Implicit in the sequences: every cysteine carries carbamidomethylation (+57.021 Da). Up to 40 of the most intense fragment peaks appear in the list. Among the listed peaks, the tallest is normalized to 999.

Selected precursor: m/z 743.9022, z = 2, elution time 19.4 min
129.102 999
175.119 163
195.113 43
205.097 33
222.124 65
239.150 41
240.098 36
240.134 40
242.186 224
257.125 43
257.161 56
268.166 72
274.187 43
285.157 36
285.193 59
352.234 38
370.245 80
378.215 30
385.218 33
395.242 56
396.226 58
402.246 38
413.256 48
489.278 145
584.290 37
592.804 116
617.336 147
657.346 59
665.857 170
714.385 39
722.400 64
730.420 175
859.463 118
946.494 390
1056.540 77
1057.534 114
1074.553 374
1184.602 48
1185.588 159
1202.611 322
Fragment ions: y1 +R (175.119), y2 +V (274.187), y3 +Q (402.246), y4 +S (489.278), y5 +Q (617.336), y6 +L (730.420), y7 +E (859.463), y8 +S (946.494), y9 +Q (1074.553), y10 +Q (1202.611), y11 2+ +K (665.857), b2 +[Carbamyl]-LK (285.193), y2-NH3 (257.161), y3-NH3 (385.218), y9-H2O (1056.540), y9-NH3 (1057.534), y10-H2O (1184.602), y10-NH3 (1185.588), y10-H2O 2+ (592.804), y11-NH3 2+ (657.346), b2-NH3 (268.166), b3-H2O (395.242), b3-NH3 (396.226), a1 (129.102), internal QQ (257.125)
Proposed sequence: [Carbamyl]-LKQQSELQSQVR
Reliability: confident, 99%
Other candidates: none in contention
Modified residues: carbamylation on the N-terminus | Calculated mass: 1485.7900 Da | Precursor error: -0.1 ppm | Bond coverage: 11 of 11 | Neutral mass: 1485.790 Da | Residues the ladder does not order: none

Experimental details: The analysed material came from Homo sapiens. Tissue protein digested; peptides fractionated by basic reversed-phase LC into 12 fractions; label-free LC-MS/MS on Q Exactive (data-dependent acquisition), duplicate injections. Experimental condition: material: lung tissue; clinical group: lung squamous cell carcinoma tumor; method: label-free LC-MS/MS, Q Exactive, basic reversed-phase fractionation; fraction: bRPLC fraction 06. The proteins were cleaved with trypsin. Fragmentation | HCD.